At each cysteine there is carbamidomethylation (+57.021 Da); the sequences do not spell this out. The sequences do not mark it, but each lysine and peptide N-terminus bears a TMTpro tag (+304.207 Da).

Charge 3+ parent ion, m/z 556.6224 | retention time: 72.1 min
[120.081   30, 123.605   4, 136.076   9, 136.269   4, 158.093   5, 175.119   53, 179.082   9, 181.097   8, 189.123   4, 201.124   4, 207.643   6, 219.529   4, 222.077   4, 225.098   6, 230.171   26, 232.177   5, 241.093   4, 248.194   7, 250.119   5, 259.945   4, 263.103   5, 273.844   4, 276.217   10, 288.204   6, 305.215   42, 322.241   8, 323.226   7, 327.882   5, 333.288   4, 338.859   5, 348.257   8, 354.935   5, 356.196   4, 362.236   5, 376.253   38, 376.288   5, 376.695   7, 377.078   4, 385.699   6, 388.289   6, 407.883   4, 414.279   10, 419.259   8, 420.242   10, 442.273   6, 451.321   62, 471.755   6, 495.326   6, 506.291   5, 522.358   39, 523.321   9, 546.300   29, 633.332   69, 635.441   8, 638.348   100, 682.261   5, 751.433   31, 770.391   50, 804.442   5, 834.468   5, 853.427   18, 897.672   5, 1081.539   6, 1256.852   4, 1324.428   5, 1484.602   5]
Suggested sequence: AFDLM[+15.9949]HSGNSIR
Match confidence: 0.99
PTMs: oxidation on M5
Formula: C65[13C]7H115N19[15N]2O22S
Precursor error: +1.9 ppm
Bond coverage: 9 of 11
Measured neutral mass: 1666.845 Da
Residues whose order the peaks leave open: G8-S10
Peak annotations: 638.348 -> b3, 633.332 -> y6, 175.119 -> y1, 770.391 -> y7, 305.215 -> tag ion, 376.253 -> b1, 751.433 -> b4, 120.081 -> Imm-F, 546.300 -> y5, 853.427 -> y8-CH4SO, 523.321 -> b2, 348.257 -> a1, 376.695 -> y7-H2O^2, 495.326 -> a2, 225.098 -> internal HS, 1081.539 -> y10-CH4SO, 385.699 -> y7^2, 288.204 -> y2, 834.468 -> b5-CH4SO, 158.093 -> y1-NH3, 263.103 -> internal FD, 201.124 -> internal SI

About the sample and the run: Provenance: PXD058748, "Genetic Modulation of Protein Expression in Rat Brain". Sample organism: Rattus norvegicus. Experimental condition: material: whole brain. Proteolysis: trypsin. Spectra were acquired by HCD fragmentation; the instrument was Orbitrap Fusion.